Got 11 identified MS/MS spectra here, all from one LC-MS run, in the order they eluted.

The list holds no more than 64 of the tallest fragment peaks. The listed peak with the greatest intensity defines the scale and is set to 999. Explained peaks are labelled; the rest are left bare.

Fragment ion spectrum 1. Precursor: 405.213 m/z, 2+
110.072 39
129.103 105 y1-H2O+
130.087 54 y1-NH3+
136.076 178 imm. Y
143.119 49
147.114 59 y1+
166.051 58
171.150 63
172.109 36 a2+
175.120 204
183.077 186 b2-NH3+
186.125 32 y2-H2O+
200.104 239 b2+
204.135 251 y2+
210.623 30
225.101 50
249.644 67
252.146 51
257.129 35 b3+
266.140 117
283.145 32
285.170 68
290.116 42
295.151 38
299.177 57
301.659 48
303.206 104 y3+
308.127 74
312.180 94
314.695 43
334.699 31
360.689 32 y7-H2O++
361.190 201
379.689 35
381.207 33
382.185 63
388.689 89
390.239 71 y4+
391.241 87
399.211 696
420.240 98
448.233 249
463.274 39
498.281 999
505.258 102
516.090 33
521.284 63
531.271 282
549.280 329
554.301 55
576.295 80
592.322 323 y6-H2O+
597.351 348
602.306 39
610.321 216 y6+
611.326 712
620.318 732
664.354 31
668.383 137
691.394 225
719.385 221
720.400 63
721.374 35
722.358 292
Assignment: AQGYSVGK (very strong, 99%)
Modifications: none | Formula: C35H56N10O12 | Share of listed intensity explained: 20% | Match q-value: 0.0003

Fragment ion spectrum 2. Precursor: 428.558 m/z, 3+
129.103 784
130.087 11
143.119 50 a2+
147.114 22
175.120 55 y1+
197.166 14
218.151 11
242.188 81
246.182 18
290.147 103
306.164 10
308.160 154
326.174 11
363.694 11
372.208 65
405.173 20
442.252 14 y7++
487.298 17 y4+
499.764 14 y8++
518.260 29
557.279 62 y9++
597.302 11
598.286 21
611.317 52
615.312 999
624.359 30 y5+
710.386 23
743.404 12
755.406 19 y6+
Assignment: AVDDKMHQIAR (strong, 90%)
Modifications: none | Formula: C53H90N18O17S | Share of listed intensity explained: 10% | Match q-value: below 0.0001
Likely interfering peptide: IKPLDDR/2 at m/z 428.75, with 242.188 -> b2+, 290.147 -> y2+, 405.173 -> y3+, 518.260 -> y4+, 615.312 -> y5+, 743.404 -> y6+

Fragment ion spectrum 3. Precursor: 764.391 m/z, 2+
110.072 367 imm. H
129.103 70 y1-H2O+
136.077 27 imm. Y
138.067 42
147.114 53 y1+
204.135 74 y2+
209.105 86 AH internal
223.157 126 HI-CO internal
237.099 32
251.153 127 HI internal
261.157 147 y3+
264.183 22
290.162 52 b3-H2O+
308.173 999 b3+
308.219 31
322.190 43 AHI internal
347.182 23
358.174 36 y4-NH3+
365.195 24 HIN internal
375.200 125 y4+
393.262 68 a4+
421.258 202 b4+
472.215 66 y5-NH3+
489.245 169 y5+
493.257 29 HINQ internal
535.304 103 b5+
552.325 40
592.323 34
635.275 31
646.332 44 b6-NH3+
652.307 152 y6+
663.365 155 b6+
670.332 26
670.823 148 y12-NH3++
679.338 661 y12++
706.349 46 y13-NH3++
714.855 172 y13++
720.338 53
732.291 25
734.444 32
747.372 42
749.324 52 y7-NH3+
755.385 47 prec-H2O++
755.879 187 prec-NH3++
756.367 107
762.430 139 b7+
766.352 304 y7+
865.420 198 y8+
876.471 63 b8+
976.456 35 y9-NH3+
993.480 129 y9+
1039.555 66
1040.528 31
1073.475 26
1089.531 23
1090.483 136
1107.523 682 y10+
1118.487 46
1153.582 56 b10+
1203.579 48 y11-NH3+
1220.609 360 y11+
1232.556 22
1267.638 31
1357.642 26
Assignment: VAHINQVNYNNGGK (very strong, 99%)
Modifications: none | Formula: C65H102N22O21 | Share of listed intensity explained: 88% | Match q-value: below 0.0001

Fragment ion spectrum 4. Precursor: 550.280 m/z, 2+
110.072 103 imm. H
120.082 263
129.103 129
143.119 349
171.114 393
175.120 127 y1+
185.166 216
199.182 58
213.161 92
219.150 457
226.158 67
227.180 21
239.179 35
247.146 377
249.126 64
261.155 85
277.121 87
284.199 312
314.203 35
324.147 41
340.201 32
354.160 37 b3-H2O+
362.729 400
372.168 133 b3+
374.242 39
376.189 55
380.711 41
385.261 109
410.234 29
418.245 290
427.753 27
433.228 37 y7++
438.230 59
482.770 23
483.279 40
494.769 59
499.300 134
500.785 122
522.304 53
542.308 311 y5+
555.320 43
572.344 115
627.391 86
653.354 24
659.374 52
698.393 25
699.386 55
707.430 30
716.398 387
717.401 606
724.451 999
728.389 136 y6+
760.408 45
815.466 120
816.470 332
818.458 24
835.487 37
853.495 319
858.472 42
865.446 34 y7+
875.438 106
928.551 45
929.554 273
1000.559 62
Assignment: AYHWPGNVR (strong, 90%)
Modifications: none | Formula: C51H70N16O12 | Share of listed intensity explained: 10% | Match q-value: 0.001
Likely interfering peptide: AVLVGSPTINK/2 at m/z 549.83, with 171.114 -> b2+, 261.155 -> y2+, 284.199 -> b3+, 374.242 -> y3+, 572.344 -> y5+, 659.374 -> y6+, 716.398 -> y7+, 815.466 -> y8+, 928.551 -> y9+

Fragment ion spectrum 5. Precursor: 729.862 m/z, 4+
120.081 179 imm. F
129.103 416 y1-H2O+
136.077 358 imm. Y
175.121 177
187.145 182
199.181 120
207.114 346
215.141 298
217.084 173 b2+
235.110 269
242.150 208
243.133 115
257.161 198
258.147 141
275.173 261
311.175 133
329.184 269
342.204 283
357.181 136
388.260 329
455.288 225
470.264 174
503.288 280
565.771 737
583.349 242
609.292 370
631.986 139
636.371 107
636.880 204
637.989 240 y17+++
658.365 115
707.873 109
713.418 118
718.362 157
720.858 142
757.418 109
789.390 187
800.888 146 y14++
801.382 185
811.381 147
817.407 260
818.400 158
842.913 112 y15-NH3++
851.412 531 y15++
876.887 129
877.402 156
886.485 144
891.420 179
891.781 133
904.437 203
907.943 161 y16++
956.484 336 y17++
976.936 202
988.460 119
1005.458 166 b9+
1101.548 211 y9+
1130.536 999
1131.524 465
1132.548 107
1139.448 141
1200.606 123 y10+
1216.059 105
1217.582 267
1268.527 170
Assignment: TDVKFQNGDPLTADDVVYSFNREASK (strong, 90%)
Modifications: none | Formula: C127H194N34O45 | Share of listed intensity explained: 22% | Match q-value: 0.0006

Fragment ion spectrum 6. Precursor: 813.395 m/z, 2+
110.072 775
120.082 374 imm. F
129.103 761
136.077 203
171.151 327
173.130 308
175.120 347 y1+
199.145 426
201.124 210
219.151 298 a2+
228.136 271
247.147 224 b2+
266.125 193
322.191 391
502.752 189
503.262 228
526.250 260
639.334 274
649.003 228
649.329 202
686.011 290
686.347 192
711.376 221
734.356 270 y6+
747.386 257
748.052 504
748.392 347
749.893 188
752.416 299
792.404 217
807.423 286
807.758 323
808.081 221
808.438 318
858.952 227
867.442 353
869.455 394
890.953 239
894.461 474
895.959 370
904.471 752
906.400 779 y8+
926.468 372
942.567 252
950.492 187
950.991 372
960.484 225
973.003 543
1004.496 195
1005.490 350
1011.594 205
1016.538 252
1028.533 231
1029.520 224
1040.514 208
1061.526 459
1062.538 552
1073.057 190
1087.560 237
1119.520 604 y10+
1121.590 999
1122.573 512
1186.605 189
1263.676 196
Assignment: FVLM[+15.9949]NVGDFEEGPR (strong, 90%)
Modifications: oxidation on M4 | Formula: C72H108N18O23S | Share of listed intensity explained: 13% | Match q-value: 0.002

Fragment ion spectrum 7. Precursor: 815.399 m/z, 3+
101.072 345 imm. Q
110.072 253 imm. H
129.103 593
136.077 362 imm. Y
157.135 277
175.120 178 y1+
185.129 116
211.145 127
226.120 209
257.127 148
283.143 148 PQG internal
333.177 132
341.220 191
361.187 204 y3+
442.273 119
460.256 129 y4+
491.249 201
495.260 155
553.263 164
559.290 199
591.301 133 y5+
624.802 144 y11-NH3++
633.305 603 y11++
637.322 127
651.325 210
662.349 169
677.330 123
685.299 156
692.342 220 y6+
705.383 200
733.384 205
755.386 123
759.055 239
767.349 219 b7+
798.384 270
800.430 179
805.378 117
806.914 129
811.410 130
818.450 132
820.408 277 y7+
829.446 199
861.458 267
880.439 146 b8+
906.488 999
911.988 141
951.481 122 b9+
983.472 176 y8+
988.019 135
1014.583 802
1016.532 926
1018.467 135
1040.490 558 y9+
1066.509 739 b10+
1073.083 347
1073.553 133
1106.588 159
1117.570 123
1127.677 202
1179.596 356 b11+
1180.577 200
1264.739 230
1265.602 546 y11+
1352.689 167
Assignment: AAQIHDMIADLPQGYQTMVGER (very strong, 99%)
Modifications: none | Formula: C104H166N30O34S2 | Share of listed intensity explained: 36% | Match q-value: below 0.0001
Likely interfering peptide: AIKEYGAQQQIGYPDTAYHLPVITALSGEK/4 at m/z 816.18, with 185.129 -> b2+, 333.177 -> y3+, 442.273 -> b4+, 705.383 -> y7+, 861.458 -> b8+, 1117.570 -> b10+, 1127.677 -> y11+, 1264.739 -> y12+

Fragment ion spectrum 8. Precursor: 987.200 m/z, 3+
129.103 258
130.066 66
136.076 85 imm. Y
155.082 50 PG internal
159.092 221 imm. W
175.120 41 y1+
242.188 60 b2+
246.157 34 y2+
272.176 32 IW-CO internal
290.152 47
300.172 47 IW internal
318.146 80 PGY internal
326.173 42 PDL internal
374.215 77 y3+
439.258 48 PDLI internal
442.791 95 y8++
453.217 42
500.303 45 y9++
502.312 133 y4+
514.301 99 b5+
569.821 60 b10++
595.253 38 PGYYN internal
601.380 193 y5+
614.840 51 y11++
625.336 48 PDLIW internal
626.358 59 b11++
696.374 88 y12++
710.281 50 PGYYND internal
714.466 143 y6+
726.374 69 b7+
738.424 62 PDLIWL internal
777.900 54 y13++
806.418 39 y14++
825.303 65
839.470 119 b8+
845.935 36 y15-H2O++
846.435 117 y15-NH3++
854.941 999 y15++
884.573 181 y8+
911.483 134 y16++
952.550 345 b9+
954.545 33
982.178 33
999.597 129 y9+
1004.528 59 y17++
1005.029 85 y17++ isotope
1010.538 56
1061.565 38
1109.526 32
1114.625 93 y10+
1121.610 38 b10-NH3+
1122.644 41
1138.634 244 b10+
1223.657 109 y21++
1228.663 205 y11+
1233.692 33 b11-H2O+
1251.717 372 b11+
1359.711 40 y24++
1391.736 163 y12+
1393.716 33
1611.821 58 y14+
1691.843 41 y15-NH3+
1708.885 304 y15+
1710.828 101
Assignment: IKGTNPDLIWLPGYYNDDGLIVKQAR (very strong, 99%)
Modifications: none | Formula: C136H211N35O39 | Share of listed intensity explained: 88% | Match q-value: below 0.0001

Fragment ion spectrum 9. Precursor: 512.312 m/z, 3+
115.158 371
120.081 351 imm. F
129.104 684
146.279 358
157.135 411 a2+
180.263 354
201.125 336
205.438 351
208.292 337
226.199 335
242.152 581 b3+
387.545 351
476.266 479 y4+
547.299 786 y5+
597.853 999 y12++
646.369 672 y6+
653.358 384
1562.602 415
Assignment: AIGVPPGLAIVAFGPR (strong, 90%)
Modifications: none | Formula: C73H119N19O17 | Share of listed intensity explained: 50% | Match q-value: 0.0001

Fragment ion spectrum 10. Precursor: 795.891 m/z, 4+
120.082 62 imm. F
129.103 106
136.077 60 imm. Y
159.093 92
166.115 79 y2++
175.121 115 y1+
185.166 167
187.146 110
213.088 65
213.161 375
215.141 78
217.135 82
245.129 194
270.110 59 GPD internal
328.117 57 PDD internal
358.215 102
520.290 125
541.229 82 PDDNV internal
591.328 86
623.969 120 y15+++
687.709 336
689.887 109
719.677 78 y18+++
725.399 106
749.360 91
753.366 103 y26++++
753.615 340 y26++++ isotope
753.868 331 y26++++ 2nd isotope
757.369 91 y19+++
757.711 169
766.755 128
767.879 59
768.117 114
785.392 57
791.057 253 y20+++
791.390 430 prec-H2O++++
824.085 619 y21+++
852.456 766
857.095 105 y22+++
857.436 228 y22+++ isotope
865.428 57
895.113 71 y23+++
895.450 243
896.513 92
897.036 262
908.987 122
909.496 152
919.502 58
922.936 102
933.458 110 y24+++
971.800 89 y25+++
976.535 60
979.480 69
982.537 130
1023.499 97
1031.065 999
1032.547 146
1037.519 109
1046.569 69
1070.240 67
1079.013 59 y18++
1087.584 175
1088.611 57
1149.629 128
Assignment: LGPDDNVVTIATDGFDRYPSVMEDLERR (strong, 90%)
Modifications: none | Formula: C136H214N38O48S | Share of listed intensity explained: 35% | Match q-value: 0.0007

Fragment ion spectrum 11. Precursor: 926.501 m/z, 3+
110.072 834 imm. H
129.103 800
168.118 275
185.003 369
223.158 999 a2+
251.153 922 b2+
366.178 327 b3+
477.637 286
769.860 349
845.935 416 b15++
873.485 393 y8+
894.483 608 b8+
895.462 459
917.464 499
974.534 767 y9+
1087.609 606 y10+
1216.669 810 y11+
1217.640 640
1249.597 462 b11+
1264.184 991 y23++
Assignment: HIDLNTLSPEEIAKEITSAQAVLER (strong, 90%)
Modifications: none | Formula: C120H201N33O42 | Share of listed intensity explained: 69% | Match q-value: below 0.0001

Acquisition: The sample derives from Acididesulfobacillus acetoxydans. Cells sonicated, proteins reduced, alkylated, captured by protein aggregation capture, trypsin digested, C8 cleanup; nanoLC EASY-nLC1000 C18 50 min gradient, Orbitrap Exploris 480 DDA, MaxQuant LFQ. Sample conditions: strain: DSM 29876; material: cells; medium: anoxic basal medium with glycerol and yeast extract; time: mid-exponential phase; treatment: nitrate as electron acceptor (20 mM nitrate). Cleavage enzyme: trypsin. Acquisition details: instrument Orbitrap Exploris 480, fragmentation HCD.